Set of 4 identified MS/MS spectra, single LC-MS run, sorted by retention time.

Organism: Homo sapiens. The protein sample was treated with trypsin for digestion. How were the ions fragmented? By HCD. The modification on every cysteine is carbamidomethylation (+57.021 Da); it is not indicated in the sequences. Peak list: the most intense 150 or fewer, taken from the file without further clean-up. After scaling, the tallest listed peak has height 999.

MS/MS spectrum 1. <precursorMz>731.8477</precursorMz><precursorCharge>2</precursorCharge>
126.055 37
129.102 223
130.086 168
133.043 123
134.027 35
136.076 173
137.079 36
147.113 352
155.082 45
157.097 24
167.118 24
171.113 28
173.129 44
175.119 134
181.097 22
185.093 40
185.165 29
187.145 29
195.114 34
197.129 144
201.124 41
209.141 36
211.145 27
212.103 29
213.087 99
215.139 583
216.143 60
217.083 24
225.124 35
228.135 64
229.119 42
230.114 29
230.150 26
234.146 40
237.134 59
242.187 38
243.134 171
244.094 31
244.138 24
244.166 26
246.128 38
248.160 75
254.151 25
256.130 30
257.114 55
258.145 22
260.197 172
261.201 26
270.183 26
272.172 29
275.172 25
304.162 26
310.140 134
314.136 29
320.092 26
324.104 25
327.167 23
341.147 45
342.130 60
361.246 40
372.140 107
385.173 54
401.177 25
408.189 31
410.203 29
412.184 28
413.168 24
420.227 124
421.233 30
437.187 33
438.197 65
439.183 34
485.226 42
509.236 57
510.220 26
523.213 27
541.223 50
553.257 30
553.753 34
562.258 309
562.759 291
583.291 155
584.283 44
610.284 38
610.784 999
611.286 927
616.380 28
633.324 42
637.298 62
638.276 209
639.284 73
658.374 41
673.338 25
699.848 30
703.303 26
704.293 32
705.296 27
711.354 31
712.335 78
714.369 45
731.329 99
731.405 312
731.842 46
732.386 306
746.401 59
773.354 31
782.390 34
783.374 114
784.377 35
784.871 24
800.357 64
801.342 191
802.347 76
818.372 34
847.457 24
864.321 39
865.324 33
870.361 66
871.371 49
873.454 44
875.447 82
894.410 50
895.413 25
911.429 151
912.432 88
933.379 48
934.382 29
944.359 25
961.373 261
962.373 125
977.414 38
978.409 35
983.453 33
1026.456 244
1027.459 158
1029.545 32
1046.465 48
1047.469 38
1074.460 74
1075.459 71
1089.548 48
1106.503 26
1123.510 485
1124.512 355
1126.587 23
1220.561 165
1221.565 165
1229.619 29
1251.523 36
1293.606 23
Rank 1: ELPPDQAQ(+0.98)YCIK
Posterior probability: 98%
PTMs: deamidation on Q8 | Precursor error: -0.1 ppm | Backbone bonds with an ion: 10 of 11 | Source protein: Alpha-actinin-2 (ACTN2, P35609) | Residues whose order the peaks leave open: E1-L2
Peak labels: [(610.784, "y(10) 2+"), (611.286, "y(10) 2+ iso1"), (215.139, "a(2)"), (1123.510, "y(9)"), (1124.512, "y(9) iso1"), (147.113, "y(1)"), (562.258, "y(9) 2+"), (562.759, "y(9) 2+ iso1"), (1026.456, "y(8)"), (129.102, "y(1)-H2O"), (638.276, "int PPDQAQ(+0.98)"), (136.076, "Y immonium"), (260.197, "y(2)"), (243.134, "b(2)"), (130.086, "y(1)-NH3"), (1220.561, "y(10)"), (1221.565, "y(10) iso1"), (1027.459, "y(8) iso1"), (583.291, "y(4)"), (911.429, "y(7)"), (310.140, "int PPD"), (420.227, "y(3)"), (133.043, "C(cam) immonium"), (783.374, "y(6)"), (213.087, "int PD"), (912.432, "y(7) iso1"), (712.335, "y(5)"), (639.284, "int PPDQAQ(+0.98) iso1"), (438.197, "int PPDQ"), (216.143, "a(2) iso1"), (509.236, "int PPDQA"), (541.223, "int PDQAQ(+0.98)"), (894.410, "y(7)-NH3"), (341.147, "int PDQ"), (185.093, "int PD-CO"), (242.187, "y(2)-H2O"), (137.079, "Y immonium iso1"), (784.377, "y(6) iso1"), (225.124, "b(2)-H2O"), (195.114, "int PP"), (437.187, "int YCI"), (704.293, "int PDQAQ(+0.98)Y"), (244.094, "int DQ"), (553.257, "y(9)-H2O 2+"), (421.233, "y(3) iso1"), (412.184, "int PDQA"), (211.145, "int LP"), (705.296, "int PDQAQ(+0.98)Y iso1"), (261.201, "y(2) iso1"), (324.104, "int YC"), (895.413, "y(7)-NH3 iso1"), (167.118, "int PP-CO"), (244.138, "b(2) iso1")]

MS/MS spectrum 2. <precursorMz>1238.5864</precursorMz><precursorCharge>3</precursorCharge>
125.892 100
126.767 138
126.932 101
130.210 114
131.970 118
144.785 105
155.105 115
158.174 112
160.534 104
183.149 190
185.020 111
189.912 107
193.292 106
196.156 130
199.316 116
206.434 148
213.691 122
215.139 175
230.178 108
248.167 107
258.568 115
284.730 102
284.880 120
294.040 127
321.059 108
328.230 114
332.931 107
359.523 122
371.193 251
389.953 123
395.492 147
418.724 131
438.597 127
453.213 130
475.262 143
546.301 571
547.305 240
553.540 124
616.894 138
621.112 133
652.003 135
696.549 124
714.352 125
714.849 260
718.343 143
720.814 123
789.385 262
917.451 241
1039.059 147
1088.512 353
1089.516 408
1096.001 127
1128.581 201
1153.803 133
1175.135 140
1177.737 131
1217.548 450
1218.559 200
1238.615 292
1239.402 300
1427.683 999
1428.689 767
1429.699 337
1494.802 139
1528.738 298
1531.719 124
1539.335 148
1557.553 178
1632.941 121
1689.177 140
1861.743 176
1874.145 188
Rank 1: EIQQELSSGRNEGQLNGETNTPIEGNQAGDAAASAR as its M+1 isotope
Posterior probability: 85%
Close rivals: another sequence or form (15%)
PTMs: none | Backbone bonds with an ion: 12 of 35 | Source protein: Protein SON (SON, P18583) | Residues whose order the peaks leave open: E1-Q3, Q4-R10, N11-G13, Q14-N20, P22-I23, G25-N26, G29-D30, A32-R36
Peak labels: [(1427.683, "y(15)"), (1428.689, "y(15) iso1"), (546.301, "y(6)"), (1217.548, "y(13)"), (1089.516, "y(12) iso1"), (1088.512, "y(12)"), (1429.699, "y(15) iso2"), (1528.738, "y(16)"), (789.385, "y(9)"), (714.849, "b(13) 2+"), (371.193, "b(3)"), (917.451, "y(10)"), (547.305, "y(6) iso1"), (1128.581, "b(10)"), (1218.559, "y(13) iso1"), (215.139, "a(2)"), (718.343, "y(8)"), (475.262, "y(5)"), (714.352, "y(15) 2+")]

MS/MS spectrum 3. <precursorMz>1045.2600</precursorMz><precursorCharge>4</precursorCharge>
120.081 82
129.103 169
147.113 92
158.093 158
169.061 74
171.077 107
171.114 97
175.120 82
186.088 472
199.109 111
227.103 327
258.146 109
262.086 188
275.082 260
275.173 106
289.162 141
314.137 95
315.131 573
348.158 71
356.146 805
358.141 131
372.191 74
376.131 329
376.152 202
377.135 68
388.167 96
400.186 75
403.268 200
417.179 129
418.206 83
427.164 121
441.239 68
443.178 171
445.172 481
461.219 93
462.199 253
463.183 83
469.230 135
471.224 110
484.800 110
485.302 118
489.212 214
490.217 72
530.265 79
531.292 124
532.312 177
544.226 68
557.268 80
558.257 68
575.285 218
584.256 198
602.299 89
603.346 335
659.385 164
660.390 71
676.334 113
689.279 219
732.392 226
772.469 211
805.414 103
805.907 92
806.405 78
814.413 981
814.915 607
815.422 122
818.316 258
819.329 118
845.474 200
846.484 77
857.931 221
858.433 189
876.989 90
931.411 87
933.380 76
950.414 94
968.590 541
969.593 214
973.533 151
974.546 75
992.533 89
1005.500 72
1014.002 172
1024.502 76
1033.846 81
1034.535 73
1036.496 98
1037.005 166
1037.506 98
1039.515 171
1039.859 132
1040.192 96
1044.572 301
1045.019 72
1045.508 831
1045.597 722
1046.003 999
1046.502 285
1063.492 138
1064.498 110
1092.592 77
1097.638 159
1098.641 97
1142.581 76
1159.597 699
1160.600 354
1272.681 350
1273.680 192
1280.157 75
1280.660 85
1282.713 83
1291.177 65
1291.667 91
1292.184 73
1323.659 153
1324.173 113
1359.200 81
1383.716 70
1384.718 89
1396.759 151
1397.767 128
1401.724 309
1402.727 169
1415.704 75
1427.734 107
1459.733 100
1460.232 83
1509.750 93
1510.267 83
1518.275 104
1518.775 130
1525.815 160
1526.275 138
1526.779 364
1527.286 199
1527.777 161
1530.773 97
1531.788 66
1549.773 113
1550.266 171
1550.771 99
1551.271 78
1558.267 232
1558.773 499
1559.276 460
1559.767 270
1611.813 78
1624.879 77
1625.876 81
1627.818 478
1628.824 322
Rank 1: NAEFLTCNIPTSNASNNM(+15.99)VTTEKVENGQEPVIKLENR
Posterior probability: 99%
PTMs: oxidation on M18 | Precursor error: +1.3 ppm | Backbone bonds with an ion: 22 of 36 | Source protein: Double-stranded RNA-specific adenosine deaminase (ADAR, P55265) | Residues whose order the peaks leave open: N1-A2, C7-N8, T11-S12, N13-E22, G27-Q28, P30-V31
Peak labels: [(315.131, "b(3)"), (968.590, "y(8)"), (1558.773, "y(28) 2+ iso1"), (445.172, "b(4)-NH3"), (186.088, "b(2)"), (1559.276, "y(28) 2+ iso2"), (1526.779, "y(28)-CH4SO 2+ iso1"), (376.131, "int TCN"), (1559.767, "y(28) 2+ iso3"), (462.199, "b(4)"), (1558.267, "y(28) 2+"), (575.285, "b(5)"), (489.212, "int LTCN"), (969.593, "y(8) iso1"), (772.469, "y(6)"), (1527.286, "y(28)-CH4SO 2+ iso2"), (1550.266, "y(28)-NH3 2+ iso1"), (659.385, "y(5)"), (1527.777, "y(28)-CH4SO 2+ iso3"), (1525.815, "y(13)"), (1097.638, "y(9)"), (158.093, "a(2)"), (1396.759, "y(12)"), (289.162, "y(2)"), (1063.492, "b(9)"), (1526.275, "y(28)-CH4SO 2+"), (1397.767, "y(12) iso1"), (531.292, "y(4)"), (485.302, "y(8) 2+ iso1"), (1549.773, "y(28)-NH3 2+"), (676.334, "b(6)"), (1064.498, "b(9) iso1"), (471.224, "int PTSNA"), (484.800, "y(8) 2+"), (1550.771, "y(28)-NH3 2+ iso2"), (1098.641, "y(9) iso1"), (388.167, "int CNI"), (950.414, "b(8)"), (1509.750, "y(27) 2+"), (876.989, "y(15) 2+"), (418.206, "y(3)"), (1282.713, "y(11)"), (120.081, "F immonium"), (175.120, "y(1)"), (1625.876, "y(14) iso1"), (557.268, "b(5)-H2O"), (1551.271, "y(28)-NH3 2+ iso3"), (1624.879, "y(14)"), (933.380, "b(8)-NH3"), (1415.704, "y(25) 2+"), (400.186, "int PTSN"), (169.061, "b(2)-NH3"), (490.217, "int LTCN iso1"), (660.390, "y(5) iso1"), (348.158, "int AEF"), (1383.716, "y(25)-CH4SO 2+"), (377.135, "int TCN iso1"), (558.257, "b(5)-NH3")]

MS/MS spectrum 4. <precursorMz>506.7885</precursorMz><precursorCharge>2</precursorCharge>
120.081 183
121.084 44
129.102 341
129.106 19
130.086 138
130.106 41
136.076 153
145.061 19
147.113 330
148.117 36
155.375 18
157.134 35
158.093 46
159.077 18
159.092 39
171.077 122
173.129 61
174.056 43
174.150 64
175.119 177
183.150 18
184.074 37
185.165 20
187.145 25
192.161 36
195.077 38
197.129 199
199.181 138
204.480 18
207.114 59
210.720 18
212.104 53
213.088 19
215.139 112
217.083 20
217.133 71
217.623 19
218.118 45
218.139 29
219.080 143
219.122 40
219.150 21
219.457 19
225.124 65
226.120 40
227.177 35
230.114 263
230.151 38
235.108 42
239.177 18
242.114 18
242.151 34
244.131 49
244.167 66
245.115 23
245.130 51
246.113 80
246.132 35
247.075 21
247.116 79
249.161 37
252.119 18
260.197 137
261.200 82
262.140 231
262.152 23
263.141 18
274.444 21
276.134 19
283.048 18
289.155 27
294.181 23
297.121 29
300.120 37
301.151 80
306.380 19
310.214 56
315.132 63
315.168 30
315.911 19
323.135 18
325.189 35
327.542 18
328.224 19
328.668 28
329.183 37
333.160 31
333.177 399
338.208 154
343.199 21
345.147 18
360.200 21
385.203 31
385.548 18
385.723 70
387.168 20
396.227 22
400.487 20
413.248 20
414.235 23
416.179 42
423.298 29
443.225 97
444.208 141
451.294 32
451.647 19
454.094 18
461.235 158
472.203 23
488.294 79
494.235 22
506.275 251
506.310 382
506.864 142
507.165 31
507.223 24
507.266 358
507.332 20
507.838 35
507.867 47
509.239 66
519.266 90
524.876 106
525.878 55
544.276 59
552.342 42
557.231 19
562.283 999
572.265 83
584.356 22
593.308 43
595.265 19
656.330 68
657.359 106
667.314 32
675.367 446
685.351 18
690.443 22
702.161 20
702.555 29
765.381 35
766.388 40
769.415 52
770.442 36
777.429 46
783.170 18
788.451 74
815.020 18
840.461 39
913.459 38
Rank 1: (-17.03)-QLLLTQADK
Posterior probability: 99%
PTMs: cyclisation to pyroglutamate on the N-terminus | Precursor error: +2.4 ppm | Backbone bonds with an ion: 7 of 8 | Source protein: Myosin regulatory light chain 2, atrial isoform (MYL7, Q01449) | Residues whose order the peaks leave open: Q1-L2
Peak labels: [(562.283, "y(5)"), (675.367, "y(6)"), (333.177, "y(3)"), (129.102, "y(1)-H2O"), (147.113, "y(1)"), (230.114, "int TQ"), (262.140, "y(2)"), (197.129, "a(2)"), (461.235, "y(4)"), (338.208, "b(3)"), (444.208, "y(4)-NH3"), (130.086, "y(1)-NH3"), (199.181, "int LL-CO"), (215.139, "int LT"), (657.359, "y(6)-H2O"), (443.225, "y(4)-H2O"), (301.151, "int TQA"), (788.451, "y(7)"), (385.723, "y(7)-H2O 2+"), (225.124, "b(2)"), (315.132, "int QAD"), (207.114, "b(2)-H2O"), (544.276, "y(5)-H2O"), (310.214, "a(3)"), (212.104, "int TQ-H2O"), (244.131, "y(2)-H2O"), (552.342, "b(5)"), (416.179, "int TQAD"), (130.106, "y(1)-H2O iso1"), (329.183, "y(6)-H2O 2+"), (148.117, "y(1) iso1"), (770.442, "y(7)-H2O"), (227.177, "int LL"), (325.189, "int LTQ-H2O"), (451.294, "b(4)"), (315.168, "y(3)-H2O"), (423.298, "a(4)"), (187.145, "int LT-CO"), (245.115, "y(2)-NH3"), (414.235, "int LTQA"), (343.199, "int LTQ"), (328.224, "int LLT"), (263.141, "y(2) iso1")]